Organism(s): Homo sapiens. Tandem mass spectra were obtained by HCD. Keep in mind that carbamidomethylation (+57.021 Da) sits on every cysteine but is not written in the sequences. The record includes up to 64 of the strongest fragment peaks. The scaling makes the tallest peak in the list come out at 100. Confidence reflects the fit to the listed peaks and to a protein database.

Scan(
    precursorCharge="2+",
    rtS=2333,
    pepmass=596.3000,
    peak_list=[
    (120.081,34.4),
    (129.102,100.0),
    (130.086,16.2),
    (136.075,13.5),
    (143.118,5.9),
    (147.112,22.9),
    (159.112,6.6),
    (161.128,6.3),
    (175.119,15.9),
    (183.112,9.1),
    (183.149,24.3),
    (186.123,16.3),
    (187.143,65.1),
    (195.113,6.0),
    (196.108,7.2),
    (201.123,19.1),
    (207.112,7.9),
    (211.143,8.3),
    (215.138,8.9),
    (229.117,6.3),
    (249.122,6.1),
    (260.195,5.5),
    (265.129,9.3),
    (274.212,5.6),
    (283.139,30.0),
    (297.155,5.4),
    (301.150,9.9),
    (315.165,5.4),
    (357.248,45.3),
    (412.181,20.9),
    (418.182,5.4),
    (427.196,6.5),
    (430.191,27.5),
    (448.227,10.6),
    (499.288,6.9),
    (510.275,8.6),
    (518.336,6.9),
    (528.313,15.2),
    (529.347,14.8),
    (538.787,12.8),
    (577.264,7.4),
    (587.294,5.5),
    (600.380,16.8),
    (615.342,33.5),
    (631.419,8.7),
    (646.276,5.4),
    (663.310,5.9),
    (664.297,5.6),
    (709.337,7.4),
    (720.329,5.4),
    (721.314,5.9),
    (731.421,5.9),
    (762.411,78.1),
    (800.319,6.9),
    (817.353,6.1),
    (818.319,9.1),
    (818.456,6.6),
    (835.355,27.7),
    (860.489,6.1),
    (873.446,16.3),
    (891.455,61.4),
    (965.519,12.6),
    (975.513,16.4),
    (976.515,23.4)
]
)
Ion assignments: 120.08 immonium F | 129.10 y1-H2O+ | 130.09 y1-NH3+ | 147.11 y1+ | 183.15 int PI-CO | 186.12 int GK | 211.14 int PI | 260.20 y2+ | 283.14 b3-H2O+ | 297.16 int GKE-H2O | 301.15 b3+ | 315.17 int GKE | 357.25 y3+ | 412.18 b4-H2O+ | 418.18 b8++ | 430.19 b4+ | 510.28 y9++ | 528.31 y5+ | 538.79 y10++ | 577.26 b5+ | 587.29 p-H2O++ | 615.34 y6+ | 646.28 b6-H2O+ | 664.30 b6+ | 721.31 b7+ | 762.41 y7+ | 817.35 b8-H2O+ | 835.36 b8+ | 873.45 y8-H2O+ | 891.46 y8+
Ranking: {"DGKEFSGNPIK": "99%"}
PTMs: none; Monoisotopic mass: 1190.5932 Da; Precursor error: -6.5 ppm; Share of listed intensity explained: 64%; Backbone bonds with an ion: 10 of 10; Source protein: RNA-binding protein FUS (FUS, P35637); Residues: 355-365; Species: Homo sapiens; Measured neutral mass: 1190.585 Da